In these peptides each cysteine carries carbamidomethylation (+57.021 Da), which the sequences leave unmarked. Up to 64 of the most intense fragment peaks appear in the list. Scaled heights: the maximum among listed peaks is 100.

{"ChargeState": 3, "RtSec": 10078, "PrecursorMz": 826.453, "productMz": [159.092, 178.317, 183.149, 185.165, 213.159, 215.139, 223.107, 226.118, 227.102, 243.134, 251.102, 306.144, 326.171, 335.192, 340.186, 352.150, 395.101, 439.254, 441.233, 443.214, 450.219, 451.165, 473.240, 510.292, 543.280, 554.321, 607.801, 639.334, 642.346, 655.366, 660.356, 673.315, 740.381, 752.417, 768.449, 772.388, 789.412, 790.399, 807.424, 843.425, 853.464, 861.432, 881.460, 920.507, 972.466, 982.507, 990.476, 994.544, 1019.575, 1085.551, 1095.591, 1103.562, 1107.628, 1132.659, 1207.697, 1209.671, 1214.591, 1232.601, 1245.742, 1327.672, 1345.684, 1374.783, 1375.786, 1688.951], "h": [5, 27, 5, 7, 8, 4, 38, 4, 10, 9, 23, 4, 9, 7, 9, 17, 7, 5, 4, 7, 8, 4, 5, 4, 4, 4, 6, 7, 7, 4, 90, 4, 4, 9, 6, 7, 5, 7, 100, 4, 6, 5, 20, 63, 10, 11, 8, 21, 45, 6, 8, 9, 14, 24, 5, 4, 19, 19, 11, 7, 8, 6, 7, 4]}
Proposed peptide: SYTPELVAELEILVLFPLDSTK (prob. 0.99)
Modified residues: none; Formula: C116H185N23O36; Monoisotopic mass: 2476.3353 Da; Explained intensity: 78%; Bonds covered: 14 of 21
Matched peaks:
185.165: internal LV-CO
213.159: internal LV
215.139: internal EL-CO
223.107: a2
227.102: internal PE
243.134: internal EL
251.102: b2
326.171: internal PLD
335.192: y3
340.186: internal PEL
352.150: b3
439.254: internal PELV
441.233: internal TPEL
443.214: internal AELE
450.219: y4
473.240: internal FPLD
510.292: y9 2+
639.334: internal PELVAE
642.346: y6-H2O
660.356: y6
673.315: b6-H2O
772.388: b7-H2O
789.412: y7-H2O
790.399: b7
807.424: y7
843.425: b8-H2O
861.432: b8
920.507: y8
972.466: b9-H2O
990.476: b9
1019.575: y9
1085.551: b10-H2O
1103.562: b10
1132.659: y10
1214.591: b11-H2O
1232.601: b11
1245.742: y11
1327.672: b12-H2O
1345.684: b12
1374.783: y12
1375.786: y12 isotope

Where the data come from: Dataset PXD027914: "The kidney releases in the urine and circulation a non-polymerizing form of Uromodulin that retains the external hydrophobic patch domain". Recorded for this sample: organism: Homo sapiens; method: Orbitrap Fusion Lumos, trypsin digest, EThcD. The enzyme used for digestion was trypsin. Peptide fragmentation: HCD.